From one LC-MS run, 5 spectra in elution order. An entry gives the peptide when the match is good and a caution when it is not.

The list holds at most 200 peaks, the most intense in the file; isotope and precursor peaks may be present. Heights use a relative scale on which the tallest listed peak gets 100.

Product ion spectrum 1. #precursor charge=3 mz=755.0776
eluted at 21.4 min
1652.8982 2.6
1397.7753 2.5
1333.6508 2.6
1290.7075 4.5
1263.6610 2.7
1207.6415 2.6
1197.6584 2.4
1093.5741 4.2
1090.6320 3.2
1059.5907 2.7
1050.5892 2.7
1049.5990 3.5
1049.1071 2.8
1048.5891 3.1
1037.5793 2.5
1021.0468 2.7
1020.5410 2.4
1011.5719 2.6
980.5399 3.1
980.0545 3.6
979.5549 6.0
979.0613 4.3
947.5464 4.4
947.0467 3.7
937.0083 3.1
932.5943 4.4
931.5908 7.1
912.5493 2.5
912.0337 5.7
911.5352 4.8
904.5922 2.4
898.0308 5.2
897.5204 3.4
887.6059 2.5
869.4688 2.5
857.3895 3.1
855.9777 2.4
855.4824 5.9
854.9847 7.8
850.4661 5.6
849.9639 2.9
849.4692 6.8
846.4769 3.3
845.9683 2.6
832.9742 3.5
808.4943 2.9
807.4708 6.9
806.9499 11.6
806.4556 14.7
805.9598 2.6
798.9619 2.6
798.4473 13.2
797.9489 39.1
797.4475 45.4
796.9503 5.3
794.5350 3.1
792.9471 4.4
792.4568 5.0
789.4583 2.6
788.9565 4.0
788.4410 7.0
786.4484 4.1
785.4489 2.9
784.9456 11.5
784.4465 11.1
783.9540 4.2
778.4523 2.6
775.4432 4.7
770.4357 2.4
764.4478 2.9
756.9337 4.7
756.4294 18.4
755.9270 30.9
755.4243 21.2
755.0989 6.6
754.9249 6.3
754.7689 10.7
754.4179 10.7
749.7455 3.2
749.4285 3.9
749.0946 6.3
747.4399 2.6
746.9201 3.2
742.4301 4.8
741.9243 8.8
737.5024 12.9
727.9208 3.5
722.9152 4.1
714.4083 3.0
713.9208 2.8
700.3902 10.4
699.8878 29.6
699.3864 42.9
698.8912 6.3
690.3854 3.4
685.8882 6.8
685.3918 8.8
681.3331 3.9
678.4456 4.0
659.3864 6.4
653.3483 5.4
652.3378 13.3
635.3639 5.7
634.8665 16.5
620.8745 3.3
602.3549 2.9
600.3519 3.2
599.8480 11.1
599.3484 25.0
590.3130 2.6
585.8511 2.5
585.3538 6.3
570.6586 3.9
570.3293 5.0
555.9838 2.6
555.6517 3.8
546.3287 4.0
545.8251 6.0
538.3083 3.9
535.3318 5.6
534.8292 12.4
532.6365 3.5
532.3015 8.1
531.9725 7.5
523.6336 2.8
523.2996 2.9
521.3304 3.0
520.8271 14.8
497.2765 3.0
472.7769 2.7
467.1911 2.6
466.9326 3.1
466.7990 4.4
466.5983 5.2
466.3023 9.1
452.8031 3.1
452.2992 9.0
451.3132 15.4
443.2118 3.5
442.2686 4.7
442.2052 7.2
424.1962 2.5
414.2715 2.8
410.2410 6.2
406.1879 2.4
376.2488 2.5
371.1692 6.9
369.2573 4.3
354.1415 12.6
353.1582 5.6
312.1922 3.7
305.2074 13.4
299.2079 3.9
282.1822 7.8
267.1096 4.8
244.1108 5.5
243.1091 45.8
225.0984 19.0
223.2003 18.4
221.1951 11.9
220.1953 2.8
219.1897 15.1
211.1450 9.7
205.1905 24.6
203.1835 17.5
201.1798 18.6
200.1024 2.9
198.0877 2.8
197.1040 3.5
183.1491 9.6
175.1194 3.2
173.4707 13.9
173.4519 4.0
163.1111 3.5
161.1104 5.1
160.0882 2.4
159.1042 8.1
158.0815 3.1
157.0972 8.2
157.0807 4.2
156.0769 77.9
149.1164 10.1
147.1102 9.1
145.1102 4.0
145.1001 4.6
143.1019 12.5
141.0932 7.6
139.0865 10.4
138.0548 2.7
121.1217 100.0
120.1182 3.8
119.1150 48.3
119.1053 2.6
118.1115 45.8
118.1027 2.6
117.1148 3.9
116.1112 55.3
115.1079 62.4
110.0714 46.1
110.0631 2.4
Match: [iTRAQ8plex]-K[iTRAQ8plex]GHHEAELTPLAQSH - confident
Calculated monoisotopic mass: 2262.2330 Da
Error: -9.7 ppm
Bonds covered: 13 of 14
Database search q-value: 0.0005
Order not shown by the fragments: L8-T9
Peak annotations:
156.0769 y1
243.1091 y2
371.1692 y3
442.2052 y4
652.3378 y6
737.5024 b1
369.2573 b1^2
794.5350 b2
931.5908 b3
466.3023 b3^2
534.8292 b4^2
599.3484 b5^2
634.8665 b6^2
1397.7753 b7
699.3864 b7^2
806.4556 b9^2
854.9847 b10^2
911.5352 b11^2
947.0467 b12^2
225.0984 y2-18
353.1582 y3-18
354.1415 y3-17
424.1962 y4-18
690.3854 b7-18^2
746.9201 b8-18^2
797.4475 b9-18^2
845.9683 b10-18^2
846.4769 b10-17^2
749.0946 precursor-18^3
183.1491 internal PL-28
200.1024 internal AQ
211.1450 internal PL
267.1096 internal HE
282.1822 internal PLA
312.1922 internal LTP
410.2410 internal PLAQ
443.2118 internal EAEL
467.1911 internal HEAE
110.0714 H immonium
115.1079 tag reporter
116.1112 tag reporter
117.1148 tag reporter
118.1027 tag reporter
118.1115 tag reporter
119.1053 tag reporter
119.1150 tag reporter
120.1182 tag reporter
121.1217 tag reporter
157.0807 y1 M+1
244.1108 y2 M+1
535.3318 b4^2 M+1
599.8480 b5^2 M+1
600.3519 b5^2 M+2
635.3639 b6^2 M+1
699.8878 b7^2 M+1
700.3902 b7^2 M+2
749.4285 precursor-18^3 M+1
797.9489 b9-18^2 M+1
798.4473 b9-18^2 M+2
806.9499 b9^2 M+1
855.4824 b10^2 M+1
855.9777 b10^2 M+2
912.0337 b11^2 M+1
932.5943 b3 M+1
947.5464 b12^2 M+1

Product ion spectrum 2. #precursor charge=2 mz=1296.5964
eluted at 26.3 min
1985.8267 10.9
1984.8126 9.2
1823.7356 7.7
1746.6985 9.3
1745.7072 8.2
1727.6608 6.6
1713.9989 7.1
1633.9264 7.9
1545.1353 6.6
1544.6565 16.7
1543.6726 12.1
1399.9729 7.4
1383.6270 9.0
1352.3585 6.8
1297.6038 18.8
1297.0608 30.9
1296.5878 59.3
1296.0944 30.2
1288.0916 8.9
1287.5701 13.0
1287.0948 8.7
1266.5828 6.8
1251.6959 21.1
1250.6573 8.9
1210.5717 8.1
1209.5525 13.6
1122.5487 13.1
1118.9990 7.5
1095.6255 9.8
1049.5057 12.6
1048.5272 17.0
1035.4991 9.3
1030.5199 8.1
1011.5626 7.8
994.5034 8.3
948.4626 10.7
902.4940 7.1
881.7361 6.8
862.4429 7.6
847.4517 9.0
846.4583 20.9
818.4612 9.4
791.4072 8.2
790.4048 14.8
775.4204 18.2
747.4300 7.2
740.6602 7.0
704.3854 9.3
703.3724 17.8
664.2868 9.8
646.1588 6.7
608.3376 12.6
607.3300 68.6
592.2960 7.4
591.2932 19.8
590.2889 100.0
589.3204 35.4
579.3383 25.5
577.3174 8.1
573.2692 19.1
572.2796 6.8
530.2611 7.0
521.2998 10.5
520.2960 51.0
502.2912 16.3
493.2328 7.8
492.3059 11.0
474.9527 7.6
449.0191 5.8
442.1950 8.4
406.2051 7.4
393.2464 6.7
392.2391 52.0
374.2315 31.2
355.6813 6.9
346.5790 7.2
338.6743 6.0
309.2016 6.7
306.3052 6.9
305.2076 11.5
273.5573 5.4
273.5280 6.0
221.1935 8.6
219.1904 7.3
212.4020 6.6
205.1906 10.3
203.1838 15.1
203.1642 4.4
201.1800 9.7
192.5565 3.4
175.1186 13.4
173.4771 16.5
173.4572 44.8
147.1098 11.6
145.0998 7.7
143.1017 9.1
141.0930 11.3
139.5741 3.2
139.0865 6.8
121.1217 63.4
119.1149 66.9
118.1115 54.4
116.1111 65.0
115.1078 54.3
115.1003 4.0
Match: [iTRAQ8plex]-SQSPAASDC[Carbamidomethyl]SSSSSSASLPSSSGR picked at isotope +1 - confident
Calculated monoisotopic mass: 2590.1720 Da
Bonds covered: 18 of 23
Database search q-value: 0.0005
Order not shown by the fragments: S7-D8, S15-A16, S21-G23
Peak annotations:
175.1186 y1
406.2051 y4
493.2328 y5
590.2889 y6
703.3724 y7
790.4048 y8
948.4626 y10
1035.4991 y11
1122.5487 y12
1209.5525 y13
1383.6270 y15
1543.6726 y16
1745.7072 y18
1984.8126 y21
392.2391 b1
520.2960 b2
607.3300 b3
704.3854 b4
775.4204 b5
846.4583 b6
1048.5272 b8
572.2796 y6-18
573.2692 y6-17
502.2912 b2-18
589.3204 b3-18
1030.5199 b8-18
492.3059 a2
579.3383 a3
747.4300 a5
818.4612 a6
1287.0948 precursor-18^2
1287.5701 precursor-17^2
1296.0944 precursor^2
115.1078 tag reporter
116.1111 tag reporter
118.1115 tag reporter
119.1149 tag reporter
121.1217 tag reporter
393.2464 b1 M+1
521.2998 b2 M+1
591.2932 y6 M+1
592.2960 y6 M+2
608.3376 b3 M+1
791.4072 y8 M+1
1296.5878 precursor^2 M+1
1746.6985 y18 M+1
1985.8267 y21 M+1

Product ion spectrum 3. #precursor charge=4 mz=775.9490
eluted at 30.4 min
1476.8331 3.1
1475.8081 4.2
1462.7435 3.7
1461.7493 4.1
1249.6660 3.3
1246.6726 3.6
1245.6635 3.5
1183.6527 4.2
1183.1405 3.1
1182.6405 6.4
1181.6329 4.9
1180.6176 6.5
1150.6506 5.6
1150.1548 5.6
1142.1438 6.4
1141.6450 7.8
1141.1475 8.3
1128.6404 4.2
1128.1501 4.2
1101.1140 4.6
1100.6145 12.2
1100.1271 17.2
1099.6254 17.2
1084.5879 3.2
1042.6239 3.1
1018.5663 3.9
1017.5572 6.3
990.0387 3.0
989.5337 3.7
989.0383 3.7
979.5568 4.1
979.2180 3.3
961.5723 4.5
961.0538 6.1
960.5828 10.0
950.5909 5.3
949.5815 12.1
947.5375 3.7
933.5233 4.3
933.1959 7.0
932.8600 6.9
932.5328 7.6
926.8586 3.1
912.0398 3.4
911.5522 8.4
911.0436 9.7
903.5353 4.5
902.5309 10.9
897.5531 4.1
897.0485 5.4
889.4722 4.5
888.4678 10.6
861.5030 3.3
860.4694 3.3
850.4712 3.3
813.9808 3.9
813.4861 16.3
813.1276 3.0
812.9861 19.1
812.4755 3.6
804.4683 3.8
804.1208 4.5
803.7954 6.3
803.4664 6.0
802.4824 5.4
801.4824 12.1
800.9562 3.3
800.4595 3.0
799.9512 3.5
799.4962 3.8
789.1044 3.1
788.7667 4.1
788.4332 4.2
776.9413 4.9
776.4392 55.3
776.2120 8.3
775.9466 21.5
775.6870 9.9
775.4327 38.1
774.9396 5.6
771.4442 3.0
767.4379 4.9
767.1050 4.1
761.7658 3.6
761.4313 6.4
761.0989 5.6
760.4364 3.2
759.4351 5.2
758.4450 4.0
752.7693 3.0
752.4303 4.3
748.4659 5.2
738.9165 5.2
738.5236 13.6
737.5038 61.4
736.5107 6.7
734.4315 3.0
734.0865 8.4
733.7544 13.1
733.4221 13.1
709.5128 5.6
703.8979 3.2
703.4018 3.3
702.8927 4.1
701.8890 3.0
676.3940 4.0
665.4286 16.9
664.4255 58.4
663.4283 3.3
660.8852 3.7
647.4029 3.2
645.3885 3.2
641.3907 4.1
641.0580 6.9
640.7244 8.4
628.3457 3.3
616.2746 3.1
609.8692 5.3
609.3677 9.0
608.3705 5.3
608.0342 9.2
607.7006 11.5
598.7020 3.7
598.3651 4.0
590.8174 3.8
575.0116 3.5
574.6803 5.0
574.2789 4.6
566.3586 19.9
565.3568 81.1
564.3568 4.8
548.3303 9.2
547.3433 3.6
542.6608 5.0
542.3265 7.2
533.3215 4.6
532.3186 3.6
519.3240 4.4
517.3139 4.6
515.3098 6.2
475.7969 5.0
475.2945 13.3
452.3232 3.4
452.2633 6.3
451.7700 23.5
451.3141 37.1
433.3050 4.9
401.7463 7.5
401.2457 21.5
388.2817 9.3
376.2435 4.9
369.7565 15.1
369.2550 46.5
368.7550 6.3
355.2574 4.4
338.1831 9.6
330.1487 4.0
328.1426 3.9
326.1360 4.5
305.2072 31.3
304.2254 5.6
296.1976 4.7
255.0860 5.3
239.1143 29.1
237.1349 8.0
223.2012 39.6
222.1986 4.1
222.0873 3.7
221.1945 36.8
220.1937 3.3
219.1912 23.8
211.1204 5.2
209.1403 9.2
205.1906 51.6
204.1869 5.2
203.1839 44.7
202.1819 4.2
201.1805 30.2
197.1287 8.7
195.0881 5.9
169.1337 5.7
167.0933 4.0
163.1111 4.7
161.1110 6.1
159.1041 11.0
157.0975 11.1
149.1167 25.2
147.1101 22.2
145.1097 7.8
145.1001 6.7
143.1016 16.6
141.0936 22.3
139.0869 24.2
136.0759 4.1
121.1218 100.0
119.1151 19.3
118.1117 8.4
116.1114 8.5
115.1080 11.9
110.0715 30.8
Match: [iTRAQ8plex]-K[iTRAQ8plex]PDNK[iTRAQ8plex]EPVVYDTHVNK[iTRAQ8plex] picked at isotope +1 - confident
Calculated monoisotopic mass: 3098.7799 Da
Bonds covered: 14 of 15
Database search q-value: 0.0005
Order not shown by the fragments: P2-D3
Peak annotations:
451.3141 y1
565.3568 y2
664.4255 y3
801.4824 y4
401.2457 y4^2
902.5309 y5
451.7700 y5^2
1017.5572 y6
1180.6176 y7
590.8174 y7^2
1475.8081 y10
788.4332 y15^3
737.5038 b1
369.2550 b1^2
949.5815 b3
475.2945 b3^2
532.3186 b4^2
748.4659 b5^2
812.9861 b6^2
542.3265 b6^3
861.5030 b7^2
574.6803 b7^3
911.0436 b8^2
607.7006 b8^3
960.5828 b9^2
640.7244 b9^3
1099.6254 b11^2
733.4221 b11^3
1150.1548 b12^2
767.1050 b12^3
433.3050 y1-18
547.3433 y2-18
548.3303 y2-17
647.4029 y3-17
1141.1475 b12-18^2
709.5128 a1
771.4442 precursor-17^4
169.1337 internal PV-28
197.1287 internal PV
209.1403 internal HV-28
237.1349 internal HV
239.1143 internal TH
296.1976 internal PVV
338.1831 internal THV
888.4678 internal PDNK[iTRAQ8plex]E
110.0715 H immonium
136.0759 Y immonium
115.1080 tag reporter
116.1114 tag reporter
118.1117 tag reporter
119.1151 tag reporter
121.1218 tag reporter
369.7565 b1^2 M+1
401.7463 y4^2 M+1
475.7969 b3^2 M+1
542.6608 b6^3 M+1
566.3586 y2 M+1
575.0116 b7^3 M+1
608.0342 b8^3 M+1
608.3705 b8^3 M+2
641.0580 b9^3 M+1
641.3907 b9^3 M+2
665.4286 y3 M+1
733.7544 b11^3 M+1
734.0865 b11^3 M+2
767.4379 b12^3 M+1
788.7667 y15^3 M+1
789.1044 y15^3 M+2
802.4824 y4 M+1
813.4861 b6^2 M+1
813.9808 b6^2 M+2
889.4722 internal PDNK[iTRAQ8plex]E M+1
903.5353 y5 M+1
911.5522 b8^2 M+1
950.5909 b3 M+1
1018.5663 y6 M+1
1100.1271 b11^2 M+1
1141.6450 b12-18^2 M+1
1142.1438 b12-18^2 M+2
1150.6506 b12^2 M+1

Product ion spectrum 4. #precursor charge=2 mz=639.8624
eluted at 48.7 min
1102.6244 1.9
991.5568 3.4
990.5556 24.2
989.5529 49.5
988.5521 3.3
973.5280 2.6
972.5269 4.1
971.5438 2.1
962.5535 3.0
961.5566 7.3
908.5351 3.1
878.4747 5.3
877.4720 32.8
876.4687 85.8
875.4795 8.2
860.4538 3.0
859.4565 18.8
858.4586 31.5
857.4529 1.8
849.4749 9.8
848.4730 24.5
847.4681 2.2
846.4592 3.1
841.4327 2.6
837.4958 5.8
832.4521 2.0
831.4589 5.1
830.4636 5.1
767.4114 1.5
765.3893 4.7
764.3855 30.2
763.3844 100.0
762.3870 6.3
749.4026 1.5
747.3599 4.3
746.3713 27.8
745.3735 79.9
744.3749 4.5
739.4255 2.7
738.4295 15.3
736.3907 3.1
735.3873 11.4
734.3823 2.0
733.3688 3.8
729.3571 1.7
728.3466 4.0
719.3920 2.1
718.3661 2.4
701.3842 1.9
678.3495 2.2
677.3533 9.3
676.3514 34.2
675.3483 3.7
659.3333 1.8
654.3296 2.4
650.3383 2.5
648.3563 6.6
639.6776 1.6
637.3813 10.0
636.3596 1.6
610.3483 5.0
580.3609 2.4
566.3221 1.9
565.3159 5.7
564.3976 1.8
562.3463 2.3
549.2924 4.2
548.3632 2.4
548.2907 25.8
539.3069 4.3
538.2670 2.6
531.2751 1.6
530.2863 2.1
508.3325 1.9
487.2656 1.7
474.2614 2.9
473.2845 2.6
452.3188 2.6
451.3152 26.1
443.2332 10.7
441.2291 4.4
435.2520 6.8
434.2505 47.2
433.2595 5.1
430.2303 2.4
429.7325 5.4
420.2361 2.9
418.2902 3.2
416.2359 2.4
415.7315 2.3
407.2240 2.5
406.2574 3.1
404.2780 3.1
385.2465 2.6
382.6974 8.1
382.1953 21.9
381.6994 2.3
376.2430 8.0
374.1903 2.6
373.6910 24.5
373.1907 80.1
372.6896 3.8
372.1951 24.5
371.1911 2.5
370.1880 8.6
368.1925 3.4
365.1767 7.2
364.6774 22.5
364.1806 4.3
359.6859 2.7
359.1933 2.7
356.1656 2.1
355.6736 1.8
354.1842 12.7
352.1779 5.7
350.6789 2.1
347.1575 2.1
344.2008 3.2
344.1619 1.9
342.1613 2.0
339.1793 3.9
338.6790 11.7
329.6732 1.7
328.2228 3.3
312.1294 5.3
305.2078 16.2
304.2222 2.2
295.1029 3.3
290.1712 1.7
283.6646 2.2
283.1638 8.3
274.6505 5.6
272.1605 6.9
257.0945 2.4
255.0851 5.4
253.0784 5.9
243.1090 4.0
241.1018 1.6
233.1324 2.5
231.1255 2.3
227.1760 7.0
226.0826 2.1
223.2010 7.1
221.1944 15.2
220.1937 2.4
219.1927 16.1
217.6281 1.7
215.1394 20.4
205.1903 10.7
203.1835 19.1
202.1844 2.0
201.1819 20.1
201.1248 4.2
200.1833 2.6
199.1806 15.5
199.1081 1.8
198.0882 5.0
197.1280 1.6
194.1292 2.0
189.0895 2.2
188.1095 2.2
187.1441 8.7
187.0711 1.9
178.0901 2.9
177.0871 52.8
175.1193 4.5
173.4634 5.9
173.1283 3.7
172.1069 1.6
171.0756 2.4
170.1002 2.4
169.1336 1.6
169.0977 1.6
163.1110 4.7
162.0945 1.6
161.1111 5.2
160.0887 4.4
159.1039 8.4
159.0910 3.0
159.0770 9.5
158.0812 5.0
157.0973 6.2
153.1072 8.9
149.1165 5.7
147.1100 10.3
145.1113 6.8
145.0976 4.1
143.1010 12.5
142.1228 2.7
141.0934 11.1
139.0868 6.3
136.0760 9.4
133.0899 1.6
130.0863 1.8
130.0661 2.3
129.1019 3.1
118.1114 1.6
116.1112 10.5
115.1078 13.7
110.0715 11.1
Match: [iTRAQ8plex]-ENQSILITG - confident
Calculated monoisotopic mass: 1277.7134 Da
Error: -2.5 ppm
Bonds covered: 7 of 8
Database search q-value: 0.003
Order not shown by the fragments: T8-G9
Peak annotations:
177.0871 y2
290.1712 y3
434.2505 b1
548.2907 b2
676.3514 b3
763.3844 b4
876.4687 b5
989.5529 b6
1102.6244 b7
159.0770 y2-18
272.1605 y3-18
385.2465 y4-18
530.2863 b2-18
531.2751 b2-17
659.3333 b3-17
745.3735 b4-18
858.4586 b5-18
971.5438 b6-18
972.5269 b6-17
406.2574 a1
648.3563 a3
735.3873 a4
848.4730 a5
961.5566 a6
187.1441 internal IT-28
197.1280 internal IT-18
199.1806 internal IL-28
215.1394 internal IT
227.1760 internal IL
243.1090 internal NQ
328.2228 internal LIT
115.1078 tag reporter
116.1112 tag reporter
118.1114 tag reporter
178.0901 y2 M+1
200.1833 internal IL-28 M+1
435.2520 b1 M+1
549.2924 b2 M+1
677.3533 b3 M+1
736.3907 a4 M+1
746.3713 b4-18 M+1
764.3855 b4 M+1
765.3893 b4 M+2
849.4749 a5 M+1
859.4565 b5-18 M+1
860.4538 b5-18 M+2
877.4720 b5 M+1
878.4747 b5 M+2
962.5535 a6 M+1
973.5280 b6-17 M+1
990.5556 b6 M+1
991.5568 b6 M+2

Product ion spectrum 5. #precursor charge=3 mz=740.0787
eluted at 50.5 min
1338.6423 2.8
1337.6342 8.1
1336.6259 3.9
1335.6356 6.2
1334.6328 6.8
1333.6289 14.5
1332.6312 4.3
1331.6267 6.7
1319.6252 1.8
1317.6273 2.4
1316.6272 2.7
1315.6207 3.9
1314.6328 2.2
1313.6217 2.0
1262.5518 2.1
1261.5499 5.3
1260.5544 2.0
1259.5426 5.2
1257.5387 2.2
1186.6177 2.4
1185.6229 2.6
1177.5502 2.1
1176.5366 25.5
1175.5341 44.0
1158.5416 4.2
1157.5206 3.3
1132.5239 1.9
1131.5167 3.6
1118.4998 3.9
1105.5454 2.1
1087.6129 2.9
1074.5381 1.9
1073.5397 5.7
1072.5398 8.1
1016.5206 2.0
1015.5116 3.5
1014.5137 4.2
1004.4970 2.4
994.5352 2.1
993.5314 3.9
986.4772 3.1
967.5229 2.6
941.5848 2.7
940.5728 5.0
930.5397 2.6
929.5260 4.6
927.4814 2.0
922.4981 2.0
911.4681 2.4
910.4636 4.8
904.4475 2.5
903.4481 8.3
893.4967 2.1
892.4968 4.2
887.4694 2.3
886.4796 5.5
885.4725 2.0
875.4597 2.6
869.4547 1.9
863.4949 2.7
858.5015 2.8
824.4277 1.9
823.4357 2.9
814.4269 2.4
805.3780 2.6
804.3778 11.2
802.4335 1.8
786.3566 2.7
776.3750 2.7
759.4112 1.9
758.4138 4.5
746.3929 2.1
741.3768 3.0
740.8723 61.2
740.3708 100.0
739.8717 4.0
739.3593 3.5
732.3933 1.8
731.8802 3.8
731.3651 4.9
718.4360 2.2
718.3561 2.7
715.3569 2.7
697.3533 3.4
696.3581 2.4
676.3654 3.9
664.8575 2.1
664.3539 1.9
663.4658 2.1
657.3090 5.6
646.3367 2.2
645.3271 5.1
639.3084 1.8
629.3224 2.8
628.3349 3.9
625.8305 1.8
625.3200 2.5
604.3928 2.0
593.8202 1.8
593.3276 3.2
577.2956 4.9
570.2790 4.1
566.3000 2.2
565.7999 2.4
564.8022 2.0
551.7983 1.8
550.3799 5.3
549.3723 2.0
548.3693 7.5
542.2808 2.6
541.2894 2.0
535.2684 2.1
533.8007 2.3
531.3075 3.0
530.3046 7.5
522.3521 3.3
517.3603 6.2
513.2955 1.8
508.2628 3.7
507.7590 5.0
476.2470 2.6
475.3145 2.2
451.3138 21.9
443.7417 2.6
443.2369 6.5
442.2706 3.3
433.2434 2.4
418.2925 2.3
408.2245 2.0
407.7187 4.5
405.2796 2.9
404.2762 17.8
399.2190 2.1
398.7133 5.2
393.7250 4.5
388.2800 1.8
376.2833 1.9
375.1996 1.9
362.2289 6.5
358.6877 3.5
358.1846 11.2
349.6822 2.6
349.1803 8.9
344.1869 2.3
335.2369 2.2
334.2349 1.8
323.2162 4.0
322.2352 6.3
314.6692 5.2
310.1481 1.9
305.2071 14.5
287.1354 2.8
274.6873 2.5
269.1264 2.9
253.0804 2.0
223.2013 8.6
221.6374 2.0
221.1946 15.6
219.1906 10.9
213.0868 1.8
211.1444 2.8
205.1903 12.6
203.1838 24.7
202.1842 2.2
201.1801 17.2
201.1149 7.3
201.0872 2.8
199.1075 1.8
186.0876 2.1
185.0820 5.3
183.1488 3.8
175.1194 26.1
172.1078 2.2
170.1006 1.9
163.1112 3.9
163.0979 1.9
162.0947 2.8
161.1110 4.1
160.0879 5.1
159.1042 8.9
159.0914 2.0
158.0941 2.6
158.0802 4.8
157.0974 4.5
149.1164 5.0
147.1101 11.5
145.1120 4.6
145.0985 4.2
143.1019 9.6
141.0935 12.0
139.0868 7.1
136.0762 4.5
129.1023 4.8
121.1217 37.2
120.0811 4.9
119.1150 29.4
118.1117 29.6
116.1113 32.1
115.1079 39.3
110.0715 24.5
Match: [iTRAQ8plex]-VLSNM[Oxidation]GAHFGGYLVK[iTRAQ8plex] picked at isotope +1 - tentative
Peak annotations:
451.3138 y1
550.3799 y2
663.4658 y3
442.2706 y5^2
940.5728 y6
404.2762 b1
517.3603 b2
604.3928 b3
718.4360 b4
922.4981 b6
993.5314 b7
565.7999 b8^2
696.3581 b11^2
929.5260 b7-64
376.2833 a1
110.0715 H immonium
136.0762 Y immonium
305.2071 tag ion
115.1079 tag reporter
116.1113 tag reporter
118.1117 tag reporter
119.1150 tag reporter
121.1217 tag reporter
405.2796 b1 M+1
566.3000 b8^2 M+1
994.5352 b7 M+1

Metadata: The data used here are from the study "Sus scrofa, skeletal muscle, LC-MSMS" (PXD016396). In terms of species, the sample is from Sus scrofa domesticus. Muscle lysed in SDS/urea buffer with PMSF, reduced with TCEP, alkylated with iodoacetamide, trypsin digested, iTRAQ 8-plex labelled, pooled and fractionated; nano-LC-MS/MS on an Orbitrap instrument. Conditions of this sample: run type: fraction series; strain: Duroc x Landrace x Large White crossbred; material: longissimus dorsi skeletal muscle; multiplexed diets: control (1.31% lysine), lysine deficiency (0.83% lysine), lysine rescue, pooled reference; fraction: 10. Digestion of the proteins employed trypsin. Peptides were fragmented with HCD and the spectra were recorded on Orbitrap Fusion.